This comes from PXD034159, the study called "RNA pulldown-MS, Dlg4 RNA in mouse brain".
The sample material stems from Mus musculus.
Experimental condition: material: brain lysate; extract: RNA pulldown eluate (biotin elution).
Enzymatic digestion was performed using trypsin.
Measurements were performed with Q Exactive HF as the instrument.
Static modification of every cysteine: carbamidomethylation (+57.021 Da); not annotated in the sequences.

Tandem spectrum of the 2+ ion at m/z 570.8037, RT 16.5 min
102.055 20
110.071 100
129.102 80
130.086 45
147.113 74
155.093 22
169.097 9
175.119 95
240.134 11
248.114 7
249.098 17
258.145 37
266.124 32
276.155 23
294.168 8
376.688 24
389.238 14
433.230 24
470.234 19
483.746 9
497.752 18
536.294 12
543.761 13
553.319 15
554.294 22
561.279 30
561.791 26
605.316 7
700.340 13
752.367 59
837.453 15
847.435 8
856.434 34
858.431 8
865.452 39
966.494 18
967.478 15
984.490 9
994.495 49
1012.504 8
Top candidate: HRIESELEK, 99%
Molecular formula: C48H81N15O17 | Calculated mass: 1139.5935 Da | Mass error: -0.6 ppm | Explained intensity: 62% | Bonds covered: 5 of 8 | Protein's organism: Mus musculus | Observed mass: 1139.593 Da | Order not shown by the fragments: H1-R2, I3-E4, S5-E6
What each peak is:
immonium E	102.055
immonium H	110.071
y1-H2O	129.102
y1-NH3	130.086
y1	147.113
y2-H2O	258.145
y2	276.155
b2	294.168
b6++	376.688
y3	389.238
b7++	433.230
b8++	497.752
b4	536.294
y5	605.316
b6	752.367
a7	837.453
y7	847.435
b7	865.452
a8	966.494
b8	994.495